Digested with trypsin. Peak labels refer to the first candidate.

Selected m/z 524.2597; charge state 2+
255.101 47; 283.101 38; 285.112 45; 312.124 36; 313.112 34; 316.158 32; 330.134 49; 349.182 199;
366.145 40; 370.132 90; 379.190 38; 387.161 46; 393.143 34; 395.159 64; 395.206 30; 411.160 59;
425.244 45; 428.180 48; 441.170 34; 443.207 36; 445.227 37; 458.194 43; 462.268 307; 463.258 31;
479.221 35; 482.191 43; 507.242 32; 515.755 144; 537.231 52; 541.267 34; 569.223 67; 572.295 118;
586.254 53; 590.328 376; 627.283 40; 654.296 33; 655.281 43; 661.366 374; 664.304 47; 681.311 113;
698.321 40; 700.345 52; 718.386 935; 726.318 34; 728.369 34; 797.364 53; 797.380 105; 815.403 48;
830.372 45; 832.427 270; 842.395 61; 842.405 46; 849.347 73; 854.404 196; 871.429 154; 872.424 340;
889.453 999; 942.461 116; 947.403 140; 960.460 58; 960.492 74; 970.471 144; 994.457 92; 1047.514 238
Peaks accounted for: 349.182 is y(3); 462.268 is y(4); 590.328 is y(5); 661.366 is y(6); 718.386 is y(7); 832.427 is y(8); 889.453 is y(9); 445.227 is y(9) 2+; 960.492 is y(10); 330.134 is b(4); 387.161 is b(5); 458.194 is b(6); 586.254 is b(7); 830.372 is b(9); 815.403 is y(8)-NH3; 872.424 is y(9)-NH3; 312.124 is b(4)-H2O; 313.112 is b(4)-NH3; 370.132 is b(5)-NH3; 441.170 is b(6)-NH3; 569.223 is b(7)-NH3; 515.755 is precursor-NH3 2+; 1047.514 is precursor
Matches:
- SAGNGAQLMAK, 99%
Modified residues: none; Chemical formula: C42H74N14O15S; Mass error: -12.4 ppm; Matched intensity: 65%; Backbone bonds with an ion: 9 of 10; Observed mass: 1046.505 Da; Stretches of unproven order: A10-K11